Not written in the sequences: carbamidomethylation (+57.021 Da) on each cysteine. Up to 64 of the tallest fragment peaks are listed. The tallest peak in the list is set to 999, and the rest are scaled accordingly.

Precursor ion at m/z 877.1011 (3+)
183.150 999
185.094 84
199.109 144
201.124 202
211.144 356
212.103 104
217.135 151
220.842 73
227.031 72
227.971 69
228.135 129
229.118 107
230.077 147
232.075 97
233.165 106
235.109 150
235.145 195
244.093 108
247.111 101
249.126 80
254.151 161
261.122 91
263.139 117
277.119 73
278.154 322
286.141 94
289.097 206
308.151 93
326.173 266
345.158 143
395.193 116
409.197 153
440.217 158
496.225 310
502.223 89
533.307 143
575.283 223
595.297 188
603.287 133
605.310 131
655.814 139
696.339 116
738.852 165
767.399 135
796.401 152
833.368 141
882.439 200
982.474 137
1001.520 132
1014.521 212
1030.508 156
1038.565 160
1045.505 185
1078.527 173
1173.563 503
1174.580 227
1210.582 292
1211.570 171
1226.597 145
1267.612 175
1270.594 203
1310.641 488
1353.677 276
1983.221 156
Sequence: PIDNYLNFTQIHGAYTSVVSMMK
Confidence: 99%
PTMs: none
Chemical formula: C118H181N29O35S2
Mass error: +3.7 ppm
Matched intensity: 49%
Measured neutral mass: 2628.281 Da
Fragment annotation:
| m/z | ion |
|---|---|
| 183.150 | a2 |
| 201.124 | internal-ID-CO |
| 211.144 | b2 |
| 228.135 | internal-LN |
| 229.118 | internal-ID |
| 230.077 | internal-DN |
| 235.109 | internal-AY |
| 249.126 | internal-FT |
| 261.122 | y2-NH3 |
| 278.154 | y2 |
| 326.173 | b3 |
| 409.197 | y3 |
| 440.217 | b4 |
| 496.225 | y4 |
| 575.283 | a5 |
| 595.297 | y5 |
| 603.287 | b5 |
| 655.814 | y12++ |
| 882.439 | y8 |
| 1045.505 | y9 |
| 1078.527 | b9 |
| 1173.563 | y11 |
| 1310.641 | y12 |

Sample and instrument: The runs appear to be proteomic (1 µg total) injections of what may be sand samples, possibly extracted with acetic acid. They fall into two groups (e1 and e2) with three runs each. Apparently 1 µg total protein injected on a Q Exactive with a 12 cm column at room temperature; acetic acid may have been used in extraction. enzyme=trypsin. The data were collected using HCD fragmentation.